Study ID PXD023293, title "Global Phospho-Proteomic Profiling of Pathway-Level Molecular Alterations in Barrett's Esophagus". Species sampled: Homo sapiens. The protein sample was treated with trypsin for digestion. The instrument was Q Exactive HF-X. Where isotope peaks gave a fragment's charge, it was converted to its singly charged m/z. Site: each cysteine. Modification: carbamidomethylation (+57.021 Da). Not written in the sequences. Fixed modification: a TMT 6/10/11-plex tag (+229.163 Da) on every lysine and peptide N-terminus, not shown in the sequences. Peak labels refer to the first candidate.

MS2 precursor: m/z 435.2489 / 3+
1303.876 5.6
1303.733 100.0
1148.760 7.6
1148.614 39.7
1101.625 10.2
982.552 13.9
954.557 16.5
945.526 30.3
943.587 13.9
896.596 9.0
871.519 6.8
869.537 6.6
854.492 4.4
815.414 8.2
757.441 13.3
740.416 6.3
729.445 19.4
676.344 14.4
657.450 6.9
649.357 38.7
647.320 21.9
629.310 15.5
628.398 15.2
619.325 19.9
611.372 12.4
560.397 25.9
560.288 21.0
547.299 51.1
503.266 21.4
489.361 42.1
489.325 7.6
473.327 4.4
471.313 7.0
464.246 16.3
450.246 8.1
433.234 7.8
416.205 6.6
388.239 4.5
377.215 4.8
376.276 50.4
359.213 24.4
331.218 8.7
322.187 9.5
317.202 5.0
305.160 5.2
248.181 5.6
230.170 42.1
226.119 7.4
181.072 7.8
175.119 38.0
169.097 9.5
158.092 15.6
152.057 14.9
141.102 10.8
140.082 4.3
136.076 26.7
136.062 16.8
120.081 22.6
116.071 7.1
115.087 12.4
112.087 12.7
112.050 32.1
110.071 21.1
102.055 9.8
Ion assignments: 175.119 [y1+ +R], 322.187 [y2+ +F], 450.246 [y3+ +Q], 547.299 [y4+ +P], 676.344 [y5+ +E], 226.119 [y5+++], 945.526 [y7+ +LR], 359.213 [b1+ +E], 628.398 [b3+ +LR], 757.441 [b4+ +E], 854.492 [b5+ +P], 982.552 [b6+ +Q], 158.092 [y1-NH3+], 305.160 [y2-NH3+], 815.414 [y6-NH3+], 611.372 [b3-NH3+], 740.416 [b4-NH3+], 331.218 [a1+], 729.445 [a4+], 954.557 [a6+], 1303.733 [parent+], 102.055 [E immonium], 112.087 [R-NH3 immonium], 120.081 [F immonium], 230.170 [intact tag]
Best match: ELREPQFR
P(correct): 99%
Modifications: only the fixed ones; Elemental formula: C55[13C]4H95N16[15N]O16; Calculated mass: 1302.7247 Da; Error: +0.1 ppm; Backbone bonds with an ion: 6 of 7; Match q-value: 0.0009; From protein: DNA repair protein RAD50 (RAD50, Q92878); Measured neutral mass: 1302.725 Da; Order not fixed by the main ion series: L2-R3